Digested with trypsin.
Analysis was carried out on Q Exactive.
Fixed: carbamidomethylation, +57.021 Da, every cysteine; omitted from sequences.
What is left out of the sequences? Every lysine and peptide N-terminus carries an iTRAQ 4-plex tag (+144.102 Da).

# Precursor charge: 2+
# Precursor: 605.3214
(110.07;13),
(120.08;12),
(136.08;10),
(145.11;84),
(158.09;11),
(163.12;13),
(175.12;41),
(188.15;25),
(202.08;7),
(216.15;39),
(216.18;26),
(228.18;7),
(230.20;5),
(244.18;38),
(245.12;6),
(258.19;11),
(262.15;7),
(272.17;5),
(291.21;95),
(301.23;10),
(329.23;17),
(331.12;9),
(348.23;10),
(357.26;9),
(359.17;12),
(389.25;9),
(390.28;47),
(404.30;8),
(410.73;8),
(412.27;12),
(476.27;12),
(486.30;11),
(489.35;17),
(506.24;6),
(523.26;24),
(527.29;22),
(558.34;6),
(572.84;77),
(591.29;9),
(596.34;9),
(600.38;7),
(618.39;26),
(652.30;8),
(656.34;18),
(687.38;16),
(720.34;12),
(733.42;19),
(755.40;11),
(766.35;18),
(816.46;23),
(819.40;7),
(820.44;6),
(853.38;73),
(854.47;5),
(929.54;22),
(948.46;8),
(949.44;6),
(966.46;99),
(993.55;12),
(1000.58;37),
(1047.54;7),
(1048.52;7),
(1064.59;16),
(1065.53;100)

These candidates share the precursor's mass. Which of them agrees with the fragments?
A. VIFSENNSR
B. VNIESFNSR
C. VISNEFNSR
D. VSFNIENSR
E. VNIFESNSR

C.

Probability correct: 0.99
Assigned peaks: imm. F = 120.08, tag ion = 145.11, y(1)-NH3+ = 158.09, y(1)+ = 175.12, a(1)+ = 216.18, b(1)+ = 244.18, y(2)-NH3+ = 245.12, y(2)+ = 262.15, int. SNE = 331.12, b(2)+ = 357.26, y(3)-NH3+ = 359.17, y(4)-NH3+ = 506.24, y(4)+ = 523.26, b(4)+ = 558.34, y(5)+ = 652.30, b(5)+ = 687.38, y(6)+ = 766.35, y(7)+ = 853.38, y(8)-H2O+ = 948.46, y(8)-NH3+ = 949.44, y(8)+ = 966.46